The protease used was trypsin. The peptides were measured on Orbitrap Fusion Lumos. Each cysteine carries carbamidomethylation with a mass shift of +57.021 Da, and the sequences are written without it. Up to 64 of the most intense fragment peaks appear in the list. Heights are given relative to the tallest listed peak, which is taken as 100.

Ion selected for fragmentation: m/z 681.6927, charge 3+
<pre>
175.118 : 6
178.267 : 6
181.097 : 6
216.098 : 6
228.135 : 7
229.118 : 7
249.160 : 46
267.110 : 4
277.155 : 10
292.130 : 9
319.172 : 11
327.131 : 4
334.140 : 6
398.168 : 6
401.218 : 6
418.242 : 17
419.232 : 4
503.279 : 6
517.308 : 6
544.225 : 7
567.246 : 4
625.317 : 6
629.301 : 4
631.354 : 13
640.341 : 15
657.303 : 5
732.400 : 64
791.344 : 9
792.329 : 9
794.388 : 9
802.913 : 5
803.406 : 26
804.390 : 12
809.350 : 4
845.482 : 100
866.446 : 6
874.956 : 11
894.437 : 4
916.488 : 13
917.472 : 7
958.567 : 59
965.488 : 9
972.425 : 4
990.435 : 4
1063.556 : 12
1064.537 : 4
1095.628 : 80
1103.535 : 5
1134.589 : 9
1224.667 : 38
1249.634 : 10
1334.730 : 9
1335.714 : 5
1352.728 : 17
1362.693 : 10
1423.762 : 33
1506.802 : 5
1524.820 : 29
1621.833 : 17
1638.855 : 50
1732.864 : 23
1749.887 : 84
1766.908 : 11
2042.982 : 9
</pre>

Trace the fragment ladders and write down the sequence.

With a charge of 3+, the precursor at m/z 681.6927 amounts to 2042.056 Da as a neutral molecule.

In the y series, reading runs from the C-terminus and begins at water plus a proton (19.018):
y1 175.118: +156.100 = R
y3 319.172: +144.054 = a gap (could be G + S, in either order)
y4 418.242: +99.070 = V
y5 517.308: +99.066 = V
y6 631.354: +114.046 = N
y7 732.400: +101.046 = T
y8 845.482: +113.082 = L/I
y9 958.567: +113.085 = L/I
y10 1095.628: +137.061 = H
y11 1224.667: +129.039 = E
y12 1352.728: +128.061 = Q
y13 1423.762: +71.034 = A
y14 1524.820: +101.058 = T
y15 1638.855: +114.035 = N
y16 1766.908: +128.053 = Q
What is left from the last y ion to MH+: 276.16 = a gap (could be L/I + Y, in either order)

Result: (276.16 Da)QNTAQEHLLTNVV(144.054 Da)R, incomplete where a mass is shown. L is written for L/I.

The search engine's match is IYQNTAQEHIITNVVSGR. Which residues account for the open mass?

276.16 Da is IY, whose residues add up to 276.147.
144.054 Da is SG, whose residues add up to 144.053.
The whole peptide comes to 2042.055 Da, against 2042.056 measured.

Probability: 0.99
Interpreted peaks:
175.118: y1
319.172: y3
418.242: y4
517.308: y5
631.354: y6
732.400: y7
845.482: y8
958.567: y9
1095.628: y10
1224.667: y11
1352.728: y12
1423.762: y13
1524.820: y14
1638.855: y15
1766.908: y16
965.488: y17^2
277.155: b2
401.218: y4-NH3
1334.730: y12-H2O
1335.714: y12-NH3
1506.802: y14-H2O
1621.833: y15-NH3
1749.887: y16-NH3
874.956: y16-H2O^2
249.160: a2
216.098: internal NT
267.110: internal EH
292.130: internal YQ